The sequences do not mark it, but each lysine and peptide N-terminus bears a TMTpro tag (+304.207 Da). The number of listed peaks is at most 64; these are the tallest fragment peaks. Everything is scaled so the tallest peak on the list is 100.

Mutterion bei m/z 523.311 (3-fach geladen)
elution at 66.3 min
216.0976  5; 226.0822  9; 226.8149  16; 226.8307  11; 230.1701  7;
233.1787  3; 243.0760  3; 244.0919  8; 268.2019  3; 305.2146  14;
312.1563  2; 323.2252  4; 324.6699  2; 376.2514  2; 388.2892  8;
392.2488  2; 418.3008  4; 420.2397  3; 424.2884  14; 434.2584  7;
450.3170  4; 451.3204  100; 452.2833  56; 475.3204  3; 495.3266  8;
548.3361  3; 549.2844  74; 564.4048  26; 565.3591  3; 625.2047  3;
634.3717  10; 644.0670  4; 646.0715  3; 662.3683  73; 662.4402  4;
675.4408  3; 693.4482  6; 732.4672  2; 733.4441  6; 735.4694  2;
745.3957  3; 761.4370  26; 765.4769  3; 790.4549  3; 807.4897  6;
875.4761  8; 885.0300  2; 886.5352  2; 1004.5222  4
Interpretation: EDLVNEIK
Posterior probability: 99%
Calculated mass: 1566.9114 Da; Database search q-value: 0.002; Precursor neutral mass: 1566.911 Da; Order not fixed by the main ion series: none
Peak annotations:
451.32 y1
564.40 y2
693.45 y3
807.49 y4
434.26 b1
549.28 b2
662.37 b3
761.44 b4
875.48 b5
1004.52 b6
675.44 y3-H2O
634.37 a3
733.44 a4
216.10 int(NE-CO)
226.08 int(NE-H2O)
244.09 int(NE)
305.21 tag ion

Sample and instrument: Digested with trypsin. For these measurements the instrument was Orbitrap Fusion Lumos.